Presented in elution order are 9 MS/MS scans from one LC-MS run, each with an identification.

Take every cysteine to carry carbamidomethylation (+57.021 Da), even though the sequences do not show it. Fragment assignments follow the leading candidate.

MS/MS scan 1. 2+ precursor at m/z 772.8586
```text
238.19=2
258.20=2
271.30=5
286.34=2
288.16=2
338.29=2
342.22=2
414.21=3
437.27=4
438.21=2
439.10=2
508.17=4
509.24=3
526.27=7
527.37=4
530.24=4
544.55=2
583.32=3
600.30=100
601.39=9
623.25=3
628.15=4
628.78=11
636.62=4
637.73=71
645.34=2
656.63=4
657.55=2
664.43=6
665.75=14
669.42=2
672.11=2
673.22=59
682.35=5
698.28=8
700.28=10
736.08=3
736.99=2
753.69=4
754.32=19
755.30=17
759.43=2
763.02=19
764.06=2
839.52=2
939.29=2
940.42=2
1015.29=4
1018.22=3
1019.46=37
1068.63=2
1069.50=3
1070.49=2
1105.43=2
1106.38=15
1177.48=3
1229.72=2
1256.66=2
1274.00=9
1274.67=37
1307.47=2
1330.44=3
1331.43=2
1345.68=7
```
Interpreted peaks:
637.73,y11²⁺
673.22,y12²⁺
1019.46,y8
1274.67,y11
1106.38,y9
628.78,y11-H2O²⁺
1345.68,y12
526.27,b6
271.30,b3
508.17,b6-H2O
530.24,y4
1015.29,b10
623.25,b7
1177.48,y10
439.10,b5
645.34,y5
1307.47,b12
759.43,y6
238.19,y2
Interpretation: AQAPASPYNDYEGR[Label:13C(6)] (confident)

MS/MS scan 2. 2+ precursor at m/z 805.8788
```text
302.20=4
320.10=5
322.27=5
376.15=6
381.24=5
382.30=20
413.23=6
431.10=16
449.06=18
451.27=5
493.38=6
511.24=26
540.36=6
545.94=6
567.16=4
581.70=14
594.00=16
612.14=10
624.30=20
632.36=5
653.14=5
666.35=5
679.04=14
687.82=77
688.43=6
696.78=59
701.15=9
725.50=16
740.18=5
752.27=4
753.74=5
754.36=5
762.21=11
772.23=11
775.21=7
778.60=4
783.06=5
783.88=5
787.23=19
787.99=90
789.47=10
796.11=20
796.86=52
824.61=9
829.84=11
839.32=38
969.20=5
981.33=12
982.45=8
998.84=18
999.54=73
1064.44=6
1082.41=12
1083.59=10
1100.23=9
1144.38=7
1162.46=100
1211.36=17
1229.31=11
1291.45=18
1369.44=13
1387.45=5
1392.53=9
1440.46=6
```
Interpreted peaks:
1162.46,y10
687.82,y12-H2O²⁺
999.54,y9
696.78,y12²⁺
796.86,precursor-H2O²⁺
839.32,y8
511.24,y5
624.30,y6
382.30,y4
1291.45,y11
449.06,b4
1211.36,b10-H2O
725.50,y7
594.00,b5-H2O
431.10,b4-H2O
581.70,y10²⁺
1369.44,b12-H2O
1082.41,b9-H2O
981.33,y9-H2O
1229.31,b10
772.23,b6
612.14,b5
1083.59,b9-H2O isotope
1100.23,b9
1392.53,y12
982.45,y9-H2O isotope
1144.38,y10-H2O
1440.46,b13-H2O
320.10,b3
1387.45,b12
969.20,b8-H2O
754.36,b6-H2O
302.20,b3-H2O
Interpretation: FATEYCNTIEGTAK[Label:13C(6)] (confident)

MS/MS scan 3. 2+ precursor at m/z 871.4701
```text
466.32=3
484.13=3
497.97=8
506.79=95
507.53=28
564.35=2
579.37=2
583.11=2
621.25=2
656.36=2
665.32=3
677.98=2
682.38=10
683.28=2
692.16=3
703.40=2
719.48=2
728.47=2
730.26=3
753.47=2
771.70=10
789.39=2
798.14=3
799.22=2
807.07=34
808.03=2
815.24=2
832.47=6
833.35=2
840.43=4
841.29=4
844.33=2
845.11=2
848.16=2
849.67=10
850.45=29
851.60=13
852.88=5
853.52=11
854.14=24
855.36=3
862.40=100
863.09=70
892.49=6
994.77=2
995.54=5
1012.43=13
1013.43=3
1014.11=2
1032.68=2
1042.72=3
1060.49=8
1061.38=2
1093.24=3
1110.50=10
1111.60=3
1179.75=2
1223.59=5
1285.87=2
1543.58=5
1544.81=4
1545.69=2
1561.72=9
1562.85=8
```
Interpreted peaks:
862.40,precursor-H2O²⁺
506.79,y8²⁺
807.07,y14²⁺
850.45,y7
851.60,y7 isotope
1012.43,y8
771.70,y13²⁺
682.38,y5
1110.50,y9-NH3
1561.72,b14
497.97,y8-H2O²⁺
1060.49,b10
1562.85,b14 isotope
892.49,b8
832.47,y7-H2O
995.54,y8-NH3
1223.59,y10-NH3
665.32,y5-NH3
1111.60,y9-NH3 isotope
730.26,b7
1013.43,y8 isotope
484.13,b5-H2O
683.28,y5 isotope
1061.38,b10 isotope
Interpretation: EASTLIDR[Label:13C(6)]PAPQFER[Label:13C(6)] (confident)

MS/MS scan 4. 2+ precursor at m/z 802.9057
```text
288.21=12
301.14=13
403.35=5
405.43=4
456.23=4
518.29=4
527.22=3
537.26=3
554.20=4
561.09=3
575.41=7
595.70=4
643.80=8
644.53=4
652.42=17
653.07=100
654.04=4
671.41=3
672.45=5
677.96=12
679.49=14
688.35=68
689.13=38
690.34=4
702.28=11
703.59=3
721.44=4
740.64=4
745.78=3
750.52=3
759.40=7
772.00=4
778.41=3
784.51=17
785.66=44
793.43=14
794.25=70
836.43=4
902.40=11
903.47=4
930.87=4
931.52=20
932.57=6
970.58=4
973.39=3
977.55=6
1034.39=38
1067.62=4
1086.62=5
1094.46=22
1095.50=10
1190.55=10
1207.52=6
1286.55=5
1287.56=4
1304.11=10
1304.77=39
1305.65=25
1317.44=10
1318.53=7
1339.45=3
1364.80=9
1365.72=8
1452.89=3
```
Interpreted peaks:
653.07,y11²⁺
794.25,precursor-H2O²⁺
688.35,y12²⁺
1304.77,y11
1305.65,y11 isotope
1094.46,y9
931.52,y8
784.51,y7-H2O
679.49,y12-H2O²⁺
301.14,b3
1190.55,y10-NH3
1095.50,y9 isotope
643.80,y11-H2O²⁺
575.41,y5
1207.52,y10
932.57,y8 isotope
403.35,y3
672.45,y6-NH3
518.29,y4
671.41,y6-H2O
1452.89,b13
1339.45,b12
Interpretation: NDAPLYEINGDHLK[Label:13C(6)] (confident)

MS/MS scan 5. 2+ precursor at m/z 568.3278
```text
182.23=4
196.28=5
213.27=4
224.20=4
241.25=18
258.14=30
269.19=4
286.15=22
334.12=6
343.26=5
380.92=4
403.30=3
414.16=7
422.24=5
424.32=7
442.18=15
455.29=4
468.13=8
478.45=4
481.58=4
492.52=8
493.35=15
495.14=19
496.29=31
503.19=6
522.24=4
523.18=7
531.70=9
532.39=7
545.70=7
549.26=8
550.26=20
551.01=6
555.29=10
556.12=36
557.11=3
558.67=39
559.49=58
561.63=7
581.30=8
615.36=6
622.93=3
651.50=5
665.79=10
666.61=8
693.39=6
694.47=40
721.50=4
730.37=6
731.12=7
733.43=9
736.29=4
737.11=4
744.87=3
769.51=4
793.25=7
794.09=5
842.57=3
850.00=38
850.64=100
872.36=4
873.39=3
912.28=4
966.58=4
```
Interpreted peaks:
850.64,y8
559.49,precursor-H2O²⁺
694.47,y6
258.14,a2
286.15,b2
442.18,b4
555.29,b5
468.13,y4
581.30,y5
414.16,a4
424.32,b4-H2O
343.26,b3
224.20,y2
Interpretation: WVGVILDEAK[Label:13C(6)] (confident)

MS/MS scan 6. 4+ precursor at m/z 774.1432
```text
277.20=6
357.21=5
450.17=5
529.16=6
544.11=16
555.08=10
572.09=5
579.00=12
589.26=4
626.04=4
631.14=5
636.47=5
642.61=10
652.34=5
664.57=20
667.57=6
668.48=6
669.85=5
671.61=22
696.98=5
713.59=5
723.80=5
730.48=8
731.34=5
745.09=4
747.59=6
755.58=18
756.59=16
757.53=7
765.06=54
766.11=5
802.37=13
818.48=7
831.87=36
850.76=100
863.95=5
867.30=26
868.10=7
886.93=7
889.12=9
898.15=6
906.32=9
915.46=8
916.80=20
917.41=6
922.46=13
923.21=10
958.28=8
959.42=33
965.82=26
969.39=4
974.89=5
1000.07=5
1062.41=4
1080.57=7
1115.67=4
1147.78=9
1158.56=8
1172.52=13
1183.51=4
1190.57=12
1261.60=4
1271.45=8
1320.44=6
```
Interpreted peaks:
850.76,y22³⁺
765.06,b14²⁺
831.87,y14²⁺
867.30,y15²⁺
965.82,y25³⁺ or b26-H2O³⁺
916.80,y16²⁺ or y24-H2O³⁺
544.11,b5
922.46,b17²⁺
579.00,y15³⁺
555.08,y14³⁺
889.12,y23³⁺
636.47,y5-H2O
863.95,b16-H2O²⁺
1261.60,b11
626.04,y10²⁺
Interpretation: VVETDPSPYCIVAPDTVIHCEGEPIK[Label:13C(6)]R[Label:13C(6)] (confident)

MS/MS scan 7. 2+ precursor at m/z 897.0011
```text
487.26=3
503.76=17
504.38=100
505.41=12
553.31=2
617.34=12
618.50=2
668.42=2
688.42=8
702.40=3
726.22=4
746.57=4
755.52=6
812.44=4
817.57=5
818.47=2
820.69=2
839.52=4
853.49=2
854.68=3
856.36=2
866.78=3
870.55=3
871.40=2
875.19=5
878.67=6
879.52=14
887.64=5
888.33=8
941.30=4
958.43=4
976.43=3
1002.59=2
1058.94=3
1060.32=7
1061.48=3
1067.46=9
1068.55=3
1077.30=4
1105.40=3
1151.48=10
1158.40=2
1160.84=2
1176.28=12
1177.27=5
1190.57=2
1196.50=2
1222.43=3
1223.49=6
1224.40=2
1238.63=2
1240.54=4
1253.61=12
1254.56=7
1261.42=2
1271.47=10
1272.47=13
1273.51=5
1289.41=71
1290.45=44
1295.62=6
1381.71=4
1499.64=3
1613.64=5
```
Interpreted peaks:
504.38,y4
1289.41,b12
1290.45,b12 isotope
1272.47,b12-NH3
505.41,y4 isotope
617.34,y5
1176.28,b11
1253.61,y11
1271.47,b12-H2O
1067.46,y9
688.42,y6
1254.56,y11 isotope
755.52,y13²⁺
817.57,y7
1177.27,b11 isotope
1273.51,b12-NH3 isotope
726.22,b7
1381.71,y12
958.43,b9-H2O
1068.55,y9 isotope
976.43,b9
1105.40,b10
487.26,y4-NH3
1499.64,b14
618.50,y5 isotope
1196.50,y10
1158.40,b11-H2O
818.47,y7 isotope
Interpretation: VLAQQGEYSEAIPILR[Label:13C(6)] (confident)

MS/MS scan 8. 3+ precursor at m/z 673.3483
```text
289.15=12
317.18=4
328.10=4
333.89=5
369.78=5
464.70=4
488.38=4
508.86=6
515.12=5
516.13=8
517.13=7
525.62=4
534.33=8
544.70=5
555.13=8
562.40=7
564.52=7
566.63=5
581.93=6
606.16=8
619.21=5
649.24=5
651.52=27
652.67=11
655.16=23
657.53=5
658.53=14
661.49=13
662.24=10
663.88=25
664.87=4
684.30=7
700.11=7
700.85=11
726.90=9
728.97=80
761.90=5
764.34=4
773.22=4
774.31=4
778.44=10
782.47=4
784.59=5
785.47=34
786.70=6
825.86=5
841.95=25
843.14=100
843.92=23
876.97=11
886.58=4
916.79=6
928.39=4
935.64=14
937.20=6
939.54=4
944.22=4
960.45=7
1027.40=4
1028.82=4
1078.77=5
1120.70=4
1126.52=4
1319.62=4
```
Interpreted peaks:
843.14,y15²⁺
728.97,y13²⁺
785.47,y14²⁺
700.85,y12²⁺
555.13,y10-H2O²⁺ or y10-NH3²⁺
684.30,y6
619.21,b5
782.47,y7-NH3
488.38,y4
928.39,y8
464.70,y8²⁺
1126.52,y10
Interpretation: WFDIGCLVVEDPVHGIR[Label:13C(6)] (confident)

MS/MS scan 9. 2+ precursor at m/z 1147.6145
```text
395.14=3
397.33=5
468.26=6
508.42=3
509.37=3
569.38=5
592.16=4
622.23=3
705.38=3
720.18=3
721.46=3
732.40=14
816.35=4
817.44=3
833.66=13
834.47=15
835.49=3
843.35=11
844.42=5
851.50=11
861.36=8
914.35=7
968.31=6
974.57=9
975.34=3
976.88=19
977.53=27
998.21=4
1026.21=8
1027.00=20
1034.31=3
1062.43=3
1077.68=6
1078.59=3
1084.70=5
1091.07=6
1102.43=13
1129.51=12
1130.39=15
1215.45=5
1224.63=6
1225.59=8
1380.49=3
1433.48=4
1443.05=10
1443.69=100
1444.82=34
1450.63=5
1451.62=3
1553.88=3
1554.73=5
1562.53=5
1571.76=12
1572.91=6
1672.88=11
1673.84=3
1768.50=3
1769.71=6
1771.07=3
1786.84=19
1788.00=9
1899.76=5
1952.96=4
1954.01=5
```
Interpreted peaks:
1443.69,y12
1444.82,y12 isotope
1786.84,y15
834.47,b8-NH3
732.40,y6
1102.43,y9
1571.76,y13
843.35,y7-H2O
851.50,b8
1672.88,y14
1788.00,y15 isotope
974.57,y8
861.36,y7
468.26,y4
1091.07,y19²⁺
1572.91,y13 isotope
569.38,y5
1554.73,y13-NH3
397.33,y3
1673.84,y14 isotope
508.42,b5
395.14,b4
705.38,b7-H2O
622.23,b6
1553.88,y13-H2O
835.49,b8-NH3 isotope
Interpretation: IPALLNTQPMLQLEYTATDR[Label:13C(6)] (confident)

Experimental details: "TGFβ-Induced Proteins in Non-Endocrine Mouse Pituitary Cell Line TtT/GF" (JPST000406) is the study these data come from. The sample analysed here came from Mus musculus. The study asks which proteins are induced by TGFβ in the mouse pituitary cell line TtT/GF, which has folliculostellate and pericyte-like properties. SILAC was used: vehicle-treated cells in light medium were mixed with heavy-labelled cells treated with TGFβ or with the TGFβ receptor I inhibitor SB431542, in three experiments, with fractionated samples measured twice. Sample conditions: strain: TtT/GF; material: cultured cells; silac mix: vehicle (light) and SB431542 TGFβ receptor I inhibitor (heavy); fraction: fraction 4. The digestion used trypsin. Data acquired on LTQ Orbitrap. The fragment scans are low resolution (about ±0.5 m/z).